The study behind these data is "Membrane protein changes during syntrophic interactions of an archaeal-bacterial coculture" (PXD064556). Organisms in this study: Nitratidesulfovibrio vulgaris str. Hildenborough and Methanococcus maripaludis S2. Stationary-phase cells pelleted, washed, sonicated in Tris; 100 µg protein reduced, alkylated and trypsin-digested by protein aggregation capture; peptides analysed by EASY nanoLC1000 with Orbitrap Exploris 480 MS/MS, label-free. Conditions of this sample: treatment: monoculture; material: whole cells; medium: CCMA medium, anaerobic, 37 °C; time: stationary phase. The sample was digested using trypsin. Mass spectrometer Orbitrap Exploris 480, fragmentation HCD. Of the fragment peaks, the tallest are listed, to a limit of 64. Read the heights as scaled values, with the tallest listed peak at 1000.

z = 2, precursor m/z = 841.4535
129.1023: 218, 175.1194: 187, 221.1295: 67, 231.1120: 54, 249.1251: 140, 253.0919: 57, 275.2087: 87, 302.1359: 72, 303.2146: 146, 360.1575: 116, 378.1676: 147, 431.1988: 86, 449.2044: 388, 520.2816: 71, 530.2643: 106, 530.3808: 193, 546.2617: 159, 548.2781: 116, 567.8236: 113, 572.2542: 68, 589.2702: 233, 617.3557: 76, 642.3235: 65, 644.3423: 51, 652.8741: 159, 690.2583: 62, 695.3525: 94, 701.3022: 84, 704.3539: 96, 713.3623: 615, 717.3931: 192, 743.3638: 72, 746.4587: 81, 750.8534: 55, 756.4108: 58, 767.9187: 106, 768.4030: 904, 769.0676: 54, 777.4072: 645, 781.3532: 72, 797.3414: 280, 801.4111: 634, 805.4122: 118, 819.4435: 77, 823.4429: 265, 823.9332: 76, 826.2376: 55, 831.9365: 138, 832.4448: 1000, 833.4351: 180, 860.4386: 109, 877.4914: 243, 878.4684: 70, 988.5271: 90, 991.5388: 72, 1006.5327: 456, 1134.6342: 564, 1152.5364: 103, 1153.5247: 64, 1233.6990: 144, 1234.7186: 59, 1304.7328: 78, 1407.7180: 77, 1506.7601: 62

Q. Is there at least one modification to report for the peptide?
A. Negative.

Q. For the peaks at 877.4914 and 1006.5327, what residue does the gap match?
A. Subtraction gives 129.0413, which matches the residue mass of glutamate (E) (129.0426).

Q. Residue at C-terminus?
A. K (lysine).

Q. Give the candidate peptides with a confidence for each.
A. FTEAVKEMTDRVKK 99%

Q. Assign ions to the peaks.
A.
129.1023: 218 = y1-H2O, 175.1194: 187 = unknown, 221.1295: 67 = a2, 231.1120: 54 = b2-H2O, 249.1251: 140 = b2, 253.0919: 57 = unknown, 275.2087: 87 = y2, 302.1359: 72 = int TEA, 303.2146: 146 = unknown, 360.1575: 116 = b3-H2O, 378.1676: 147 = b3, 431.1988: 86 = b4-H2O, 449.2044: 388 = b4, 520.2816: 71 = a5, 530.2643: 106 = b5-H2O, 530.3808: 193 = y4, 546.2617: 159 = unknown, 548.2781: 116 = b5, 567.8236: 113 = y9++, 572.2542: 68 = unknown, 589.2702: 233 = unknown, 617.3557: 76 = y10++, 642.3235: 65 = unknown, 644.3423: 51 = unknown, 652.8741: 159 = y11++, 690.2583: 62 = unknown, 695.3525: 94 = b12-H2O++, 701.3022: 84 = unknown, 704.3539: 96 = b12++, 713.3623: 615 = unknown, 717.3931: 192 = y12++, 743.3638: 72 = unknown, 746.4587: 81 = y6, 750.8534: 55 = unknown, 756.4108: 58 = unknown, 767.9187: 106 = y13++, 768.4030: 904 = b13++, 769.0676: 54 = unknown, 777.4072: 645 = unknown, 781.3532: 72 = unknown, 797.3414: 280 = unknown, 801.4111: 634 = unknown, 805.4122: 118 = b7, 819.4435: 77 = unknown, 823.4429: 265 = unknown, 823.9332: 76 = unknown, 826.2376: 55 = unknown, 831.9365: 138 = unknown, 832.4448: 1000 = precursor-H2O++, 833.4351: 180 = unknown, 860.4386: 109 = unknown, 877.4914: 243 = y7, 878.4684: 70 = unknown, 988.5271: 90 = y8-H2O, 991.5388: 72 = unknown, 1006.5327: 456 = y8, 1134.6342: 564 = y9, 1152.5364: 103 = b10, 1153.5247: 64 = unknown, 1233.6990: 144 = y10, 1234.7186: 59 = unknown, 1304.7328: 78 = y11, 1407.7180: 77 = b12, 1506.7601: 62 = unknown

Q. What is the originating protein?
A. F420-non-reducing hydrogenase vhu iron-sulfur subunit D (vhuD, Q6LWL3, Methanococcus maripaludis), residues 113 to 126.

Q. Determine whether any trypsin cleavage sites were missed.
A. Yes: after K6, R11 and K13 (3 in all).

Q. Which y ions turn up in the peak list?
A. y2, y4, y6, y7, y8, y9, y10, y11, y12 and y13.

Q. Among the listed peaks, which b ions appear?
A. b2, b3, b4, b5, b7, b10, b12 and b13.